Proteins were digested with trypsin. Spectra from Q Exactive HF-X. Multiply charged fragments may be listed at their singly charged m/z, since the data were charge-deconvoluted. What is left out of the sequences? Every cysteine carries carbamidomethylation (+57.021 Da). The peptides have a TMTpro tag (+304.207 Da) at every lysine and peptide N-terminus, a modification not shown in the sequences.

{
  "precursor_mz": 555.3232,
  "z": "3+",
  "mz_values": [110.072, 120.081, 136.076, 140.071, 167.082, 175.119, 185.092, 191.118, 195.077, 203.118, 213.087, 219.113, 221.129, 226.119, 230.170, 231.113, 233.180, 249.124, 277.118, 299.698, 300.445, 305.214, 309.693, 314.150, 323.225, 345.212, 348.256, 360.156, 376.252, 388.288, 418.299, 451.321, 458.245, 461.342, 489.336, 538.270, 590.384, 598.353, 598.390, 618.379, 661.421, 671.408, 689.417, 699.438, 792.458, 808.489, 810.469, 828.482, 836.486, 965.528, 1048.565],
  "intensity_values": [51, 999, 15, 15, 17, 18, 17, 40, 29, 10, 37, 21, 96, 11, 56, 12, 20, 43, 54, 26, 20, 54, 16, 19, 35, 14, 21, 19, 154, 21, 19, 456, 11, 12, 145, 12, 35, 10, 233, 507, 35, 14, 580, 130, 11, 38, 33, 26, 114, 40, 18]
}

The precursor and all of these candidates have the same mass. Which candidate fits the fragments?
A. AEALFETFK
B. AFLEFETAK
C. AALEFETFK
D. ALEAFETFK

ALEAFETFK, candidate D. Count the b and y ions that match: 9 for A, 2 for B, 9 for C and 11 for D.

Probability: 0.99
What each peak is: y1 = 451.321 | y2 = 598.390 | y2(2+) = 299.698 | y3 = 699.438 | y4 = 828.482 | b1 = 376.252 | b2 = 489.336 | b3 = 618.379 | b4 = 689.417 | b5 = 836.486 | b6 = 965.528 | y4-18 = 810.469 | b4-18 = 671.408 | b7-18 = 1048.565 | a1 = 348.256 | a2 = 461.342 | a3 = 590.384 | a4 = 661.421 | a5 = 808.489 | int AF-28 = 191.118 | int AF = 219.113 | int TF-28 = 221.129 | int TF-18 = 231.113 | int TF = 249.124 | int FE = 277.118 | immonium F = 120.081 | cleaved tag = 305.214